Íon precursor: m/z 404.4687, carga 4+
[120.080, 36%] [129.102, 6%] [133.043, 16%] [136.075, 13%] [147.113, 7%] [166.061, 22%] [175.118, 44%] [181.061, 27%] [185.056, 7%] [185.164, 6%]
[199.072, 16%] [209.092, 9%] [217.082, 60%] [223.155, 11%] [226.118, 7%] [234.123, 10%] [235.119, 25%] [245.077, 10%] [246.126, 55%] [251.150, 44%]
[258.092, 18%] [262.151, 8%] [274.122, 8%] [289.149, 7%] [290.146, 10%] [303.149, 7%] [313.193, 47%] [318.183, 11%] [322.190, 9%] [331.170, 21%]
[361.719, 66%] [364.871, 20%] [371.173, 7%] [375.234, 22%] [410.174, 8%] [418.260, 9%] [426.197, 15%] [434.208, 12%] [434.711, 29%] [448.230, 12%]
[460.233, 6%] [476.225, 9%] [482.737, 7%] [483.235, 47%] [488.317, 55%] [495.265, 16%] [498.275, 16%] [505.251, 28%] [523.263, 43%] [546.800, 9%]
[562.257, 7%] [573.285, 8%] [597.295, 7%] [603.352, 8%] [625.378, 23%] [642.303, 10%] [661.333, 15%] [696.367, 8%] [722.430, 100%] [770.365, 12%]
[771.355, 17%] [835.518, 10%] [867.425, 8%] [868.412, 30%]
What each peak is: {"175.118": "y_1", "262.151": "y_2", "375.234": "y_3", "488.317": "y_4", "625.378": "y_5", "313.193": "y_5(2+)", "722.430": "y_6", "361.719": "y_6(2+)", "835.518": "y_7", "418.260": "y_7(2+)", "498.275": "y_8(2+)", "546.800": "y_9(2+)", "364.871": "y_9(3+)", "251.150": "b_2", "322.190": "b_3", "523.263": "b_6", "448.230": "b_5-H2O", "505.251": "b_6-H2O", "223.155": "a_2", "495.265": "a_6", "235.119": "int PH", "246.126": "int C[Carbamidomethyl]L-CO", "258.092": "int PC[Carbamidomethyl]", "274.122": "int C[Carbamidomethyl]L", "371.173": "int PC[Carbamidomethyl]L", "133.043": "imm C(cam)"}
Putative IDs:
#1 LHAGSGPC[Carbamidomethyl]LPHLLSR [0.99]
Elemental formula: C70H115N23O19S | Cleavages seen: 11 of 14 | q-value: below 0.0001 | Source protein: Alpha-2-antiplasmin (SERPINF2, P08697) | Residues: 136-150 | Neutral mass: 1613.846 Da | Cleavage: one end was not made by the enzyme | Order taken from the database: L1-H2, G4-G6

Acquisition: Derived from Homo sapiens. Conditioned media (48 h supplement-free culture or L-PRF), 3 kDa ultrafiltration, BCA assay, 10 µg protein trypsin digested; 0.5 µg peptides on Ultimate 3000 nano-LC with Orbitrap Exploris 480, label-free quantitation. Recorded for this sample: material: L-PRF conditioned medium; extract: conditioned medium, 3 kDa ultrafiltration. The peptides result from digestion with trypsin. Peptide fragmentation: HCD.